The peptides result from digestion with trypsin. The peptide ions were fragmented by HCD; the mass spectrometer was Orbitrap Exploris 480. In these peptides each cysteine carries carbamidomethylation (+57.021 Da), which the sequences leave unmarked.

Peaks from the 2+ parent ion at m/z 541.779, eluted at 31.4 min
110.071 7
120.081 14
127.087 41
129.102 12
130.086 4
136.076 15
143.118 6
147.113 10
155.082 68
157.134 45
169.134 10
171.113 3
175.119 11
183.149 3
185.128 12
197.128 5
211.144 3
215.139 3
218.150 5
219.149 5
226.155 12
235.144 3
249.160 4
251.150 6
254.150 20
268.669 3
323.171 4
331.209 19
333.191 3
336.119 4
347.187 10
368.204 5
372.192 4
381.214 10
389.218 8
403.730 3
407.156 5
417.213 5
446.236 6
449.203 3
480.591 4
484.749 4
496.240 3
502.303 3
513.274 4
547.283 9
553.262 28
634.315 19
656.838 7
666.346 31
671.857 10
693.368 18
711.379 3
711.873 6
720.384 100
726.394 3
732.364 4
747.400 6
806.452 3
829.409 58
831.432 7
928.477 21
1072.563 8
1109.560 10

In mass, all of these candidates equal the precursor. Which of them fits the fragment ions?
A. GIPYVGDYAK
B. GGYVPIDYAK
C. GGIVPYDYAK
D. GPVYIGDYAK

D, that is, GPVYIGDYAK. The b and y ions that match come to 7 for A, 6 for B, 6 for C and 12 for D.

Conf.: 99%
Matched peaks: a2 (127.09) | y1-H2O (129.10) | y1-NH3 (130.09) | imm(Y) (136.08) | IG-CO internal (143.12) | y1 (147.11) | b2 (155.08) | PV-CO internal (169.13) | IG internal (171.11) | PV internal (197.13) | y2 (218.15) | a3 (226.16) | b3 (254.15) | GDY internal (336.12) | y3 (381.21) | a4 (389.22) | GDYA internal (407.16) | b4 (417.21) | YIGD internal (449.20) | y4 (496.24) | y9++ (513.27) | y5 (553.26) | y6 (666.35) | y7 (829.41) | y8 (928.48)
Probably mixed in: ALPNRPVEISTDGVR [z=3] - y1 (175.12) | b2 (185.13) | y3 (331.21) | y4 (446.24) | y5 (547.28) | y6 (634.32) | y7 (747.40) | y10 (1072.56)